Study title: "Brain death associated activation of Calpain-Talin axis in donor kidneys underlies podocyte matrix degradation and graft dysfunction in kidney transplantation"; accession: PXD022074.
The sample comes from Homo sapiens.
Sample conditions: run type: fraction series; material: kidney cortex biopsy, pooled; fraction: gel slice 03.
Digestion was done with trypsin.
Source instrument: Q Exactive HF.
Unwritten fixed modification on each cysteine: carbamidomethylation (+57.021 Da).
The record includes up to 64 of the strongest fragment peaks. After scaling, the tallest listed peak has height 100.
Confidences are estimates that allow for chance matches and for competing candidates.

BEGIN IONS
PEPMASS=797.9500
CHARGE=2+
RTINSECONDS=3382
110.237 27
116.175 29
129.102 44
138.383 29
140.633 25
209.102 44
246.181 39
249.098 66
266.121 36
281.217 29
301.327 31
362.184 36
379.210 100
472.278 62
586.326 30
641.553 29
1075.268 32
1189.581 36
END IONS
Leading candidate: QHIIFGISLNPEVK [90%]
Modified residues: none; Chemical formula: C74H119N19O20; Calculated mass: 1593.8879 Da; Mass error: -1.5 ppm; Matched intensity: 52%; Bond coverage: 4 of 13; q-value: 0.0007; Taxon: Homo sapiens
Peak annotations:
  129.102 y1-H2O
  246.181 y2
  249.098 b2-NH3
  362.184 b3-NH3
  379.210 b3
  472.278 y4
  586.326 y5